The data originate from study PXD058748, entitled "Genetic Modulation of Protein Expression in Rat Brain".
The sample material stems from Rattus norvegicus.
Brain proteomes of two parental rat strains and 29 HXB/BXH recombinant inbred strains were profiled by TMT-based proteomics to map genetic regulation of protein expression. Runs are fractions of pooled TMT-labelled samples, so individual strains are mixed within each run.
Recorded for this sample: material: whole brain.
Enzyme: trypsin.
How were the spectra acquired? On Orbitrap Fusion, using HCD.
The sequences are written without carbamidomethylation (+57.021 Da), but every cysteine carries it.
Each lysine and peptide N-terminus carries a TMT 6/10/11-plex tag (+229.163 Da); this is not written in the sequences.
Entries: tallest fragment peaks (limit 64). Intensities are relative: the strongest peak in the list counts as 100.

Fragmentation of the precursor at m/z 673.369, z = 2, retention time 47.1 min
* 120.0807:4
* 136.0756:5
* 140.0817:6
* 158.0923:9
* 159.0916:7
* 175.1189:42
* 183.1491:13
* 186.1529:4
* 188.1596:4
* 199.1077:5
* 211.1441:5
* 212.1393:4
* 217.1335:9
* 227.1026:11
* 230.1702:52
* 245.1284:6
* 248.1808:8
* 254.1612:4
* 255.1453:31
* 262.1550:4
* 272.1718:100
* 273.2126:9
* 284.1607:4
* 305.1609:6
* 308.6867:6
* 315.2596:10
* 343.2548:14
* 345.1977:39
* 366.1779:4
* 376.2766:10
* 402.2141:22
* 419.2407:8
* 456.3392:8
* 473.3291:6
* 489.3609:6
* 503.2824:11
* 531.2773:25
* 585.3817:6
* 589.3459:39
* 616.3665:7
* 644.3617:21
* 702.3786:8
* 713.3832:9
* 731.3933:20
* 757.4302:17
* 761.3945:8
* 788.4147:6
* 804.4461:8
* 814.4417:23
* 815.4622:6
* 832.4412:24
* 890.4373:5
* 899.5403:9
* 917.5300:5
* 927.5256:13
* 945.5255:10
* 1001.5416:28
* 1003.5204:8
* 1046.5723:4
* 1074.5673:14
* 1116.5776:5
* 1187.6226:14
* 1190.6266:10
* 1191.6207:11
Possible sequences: {"DWLSTLEPR": "confident, 99%"}
Mods: only the fixed ones
Chemical formula: C58[13C]4H97N14[15N]O18
Matched intensity: 58%
Bond coverage: 8 of 8
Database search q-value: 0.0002
Protein: Vacuolar protein sorting-associated protein 51 homolog (Vps51, A6HZC7)
Position in protein: 599-607
Taxon: Rattus norvegicus
Measured neutral mass: 1344.723 Da
Assignments: y1-NH3+ = 158.0923; Imm-W = 159.0916; y1+ = 175.1189; internal EP-CO = 199.1077; internal EP = 227.1026; tag ion = 230.1702; y2-H2O+ = 254.1612; y2-NH3+ = 255.1453; y2+ = 272.1718; b1+ = 345.1977; a2+ = 503.2824; b2+ = 531.2773; a3+ = 616.3665; b3+ = 644.3617; y6+ = 702.3786; b4-H2O+ = 713.3832; b4+ = 731.3933; a5+ = 804.4461; y7+ = 815.4622; b5+ = 832.4412; a6+ = 917.5300; b6+ = 945.5255; y8+ = 1001.5416; a7+ = 1046.5723; b7+ = 1074.5673